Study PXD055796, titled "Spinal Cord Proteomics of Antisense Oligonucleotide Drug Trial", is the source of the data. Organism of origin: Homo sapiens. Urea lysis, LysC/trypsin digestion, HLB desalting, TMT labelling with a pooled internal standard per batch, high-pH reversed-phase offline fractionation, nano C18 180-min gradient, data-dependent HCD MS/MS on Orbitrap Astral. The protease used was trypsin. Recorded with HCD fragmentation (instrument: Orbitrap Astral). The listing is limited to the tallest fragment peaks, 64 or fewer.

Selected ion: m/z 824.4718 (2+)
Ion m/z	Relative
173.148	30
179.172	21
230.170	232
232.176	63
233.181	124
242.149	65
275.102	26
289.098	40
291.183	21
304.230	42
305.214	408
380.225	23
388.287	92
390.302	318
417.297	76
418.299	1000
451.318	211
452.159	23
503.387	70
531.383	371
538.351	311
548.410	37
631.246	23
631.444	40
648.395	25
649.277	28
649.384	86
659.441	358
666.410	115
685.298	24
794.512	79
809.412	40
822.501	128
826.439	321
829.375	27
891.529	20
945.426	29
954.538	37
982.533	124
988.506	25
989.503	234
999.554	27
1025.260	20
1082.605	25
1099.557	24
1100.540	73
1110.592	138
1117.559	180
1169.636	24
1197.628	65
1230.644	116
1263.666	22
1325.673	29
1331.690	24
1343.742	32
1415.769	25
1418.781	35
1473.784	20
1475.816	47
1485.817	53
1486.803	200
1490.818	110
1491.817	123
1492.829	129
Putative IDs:
  [TMTpro]-LIQYC[Carbamidomethyl]QSK[TMTpro] - 99%
Modifications: a TMTpro tag on the N-terminus, carbamidomethylation on C5 and a TMTpro tag on K8
Elemental formula: C61[13C]14H124N14[15N]4O20S
Calculated mass: 1646.9311 Da
Intensity explained: 73%
Taxon: Homo sapiens
Peak annotations:
internal IQ	242.149
internal C[Carbamidomethyl]Q	289.098
cleaved tag	305.214
a1	390.302
b1	418.299
y1	451.318
internal QYC[Carbamidomethyl]	452.159
a2	503.387
b2	531.383
y2	538.351
a3	631.444
y3-H2O	648.395
y3-NH3	649.384
b3	659.441
y3	666.410
a4	794.512
y4-NH3	809.412
b4	822.501
y4	826.439
a5	954.538
b5	982.533
y5	989.503
y6-H2O	1099.557
y6-NH3	1100.540
b6	1110.592
y6	1117.559
a7	1169.636
b7	1197.628
y7	1230.644